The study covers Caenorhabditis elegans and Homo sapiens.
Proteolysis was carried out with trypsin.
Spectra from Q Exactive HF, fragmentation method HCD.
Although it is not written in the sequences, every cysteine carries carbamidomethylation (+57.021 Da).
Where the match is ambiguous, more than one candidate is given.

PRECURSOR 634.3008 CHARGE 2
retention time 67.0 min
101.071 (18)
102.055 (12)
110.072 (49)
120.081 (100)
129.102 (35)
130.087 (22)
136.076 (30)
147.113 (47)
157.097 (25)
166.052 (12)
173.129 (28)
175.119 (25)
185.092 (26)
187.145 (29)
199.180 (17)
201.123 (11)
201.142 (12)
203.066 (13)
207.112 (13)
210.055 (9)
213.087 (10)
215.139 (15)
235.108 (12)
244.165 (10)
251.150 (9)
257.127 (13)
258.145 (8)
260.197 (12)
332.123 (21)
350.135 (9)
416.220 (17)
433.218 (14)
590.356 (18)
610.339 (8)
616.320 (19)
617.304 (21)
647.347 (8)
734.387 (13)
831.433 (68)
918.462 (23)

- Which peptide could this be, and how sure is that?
  1) DSFSPSTLSNGR: 99%

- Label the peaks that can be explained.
  120.081 is Imm-F, 831.433 is y8, 175.119 is y1, 918.462 is y9, 332.123 is b3-H2O, 416.220 is y8++, 433.218 is y4, 203.066 is b2, 734.387 is y7, 350.135 is b3, 647.347 is y6